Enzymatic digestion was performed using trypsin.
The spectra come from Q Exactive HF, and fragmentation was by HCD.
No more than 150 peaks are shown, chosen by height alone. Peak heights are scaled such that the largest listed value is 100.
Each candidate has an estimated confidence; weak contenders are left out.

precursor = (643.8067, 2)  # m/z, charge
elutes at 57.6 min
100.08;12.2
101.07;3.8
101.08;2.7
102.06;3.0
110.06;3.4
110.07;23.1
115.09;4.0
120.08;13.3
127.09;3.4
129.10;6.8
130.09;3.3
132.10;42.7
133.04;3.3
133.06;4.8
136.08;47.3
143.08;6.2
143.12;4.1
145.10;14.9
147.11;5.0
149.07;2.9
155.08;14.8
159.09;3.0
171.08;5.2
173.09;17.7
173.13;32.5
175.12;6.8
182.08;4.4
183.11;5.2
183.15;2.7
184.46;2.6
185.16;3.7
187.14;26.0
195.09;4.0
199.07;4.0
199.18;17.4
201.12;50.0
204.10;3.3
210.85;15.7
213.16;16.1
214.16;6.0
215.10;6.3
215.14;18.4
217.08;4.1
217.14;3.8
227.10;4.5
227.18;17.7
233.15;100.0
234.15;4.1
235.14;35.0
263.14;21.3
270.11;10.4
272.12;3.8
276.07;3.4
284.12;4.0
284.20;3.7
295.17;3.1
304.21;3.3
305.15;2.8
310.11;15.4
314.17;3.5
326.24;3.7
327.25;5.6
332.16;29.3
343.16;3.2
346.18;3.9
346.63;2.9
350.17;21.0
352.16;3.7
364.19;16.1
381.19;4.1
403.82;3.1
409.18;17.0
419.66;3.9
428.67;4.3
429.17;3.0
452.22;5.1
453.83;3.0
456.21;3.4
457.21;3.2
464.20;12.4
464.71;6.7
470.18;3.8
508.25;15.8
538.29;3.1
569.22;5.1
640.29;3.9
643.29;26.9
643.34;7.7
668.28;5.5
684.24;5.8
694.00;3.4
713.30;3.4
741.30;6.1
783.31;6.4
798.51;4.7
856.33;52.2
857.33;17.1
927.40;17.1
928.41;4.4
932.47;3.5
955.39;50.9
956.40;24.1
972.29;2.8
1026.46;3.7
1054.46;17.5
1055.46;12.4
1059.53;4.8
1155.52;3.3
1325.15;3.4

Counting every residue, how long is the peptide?
12 amino acid residues.

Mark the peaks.
* 233.15 = y2
* 856.33 = b8
* 955.39 = b9
* 132.10 = y1
* 956.40 = b9 isotope
* 110.07 = imm(H)
* 215.14 = y2-18
* 173.09 = b2
* 1054.46 = b10
* 927.40 = a9
* 857.33 = b8 isotope
* 409.18 = int(VGHD)
* 310.11 = int(GHD)
* 145.10 = a2
* 155.08 = b2-18
* 1055.46 = b10 isotope
* 270.11 = b3-18
* 741.30 = b7
* 928.41 = a9 isotope
* 428.67 = b8(2+)
* 234.15 = y2 isotope
* 419.66 = b8-18(2+)
* 352.16 = int(HDV)
* 314.17 = int(DVV)
* 713.30 = a7
* 133.04 = imm(C(cam))
* 1155.52 = b11
* 429.17 = b8(2+) isotope

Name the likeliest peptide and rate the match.
ATDC(+57.02)VGHDVVTL
Assignment confidence: 0.99

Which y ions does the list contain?
y1 and y2.

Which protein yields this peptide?
Hexokinase-1 (HK1, P19367), residues 625 to 636.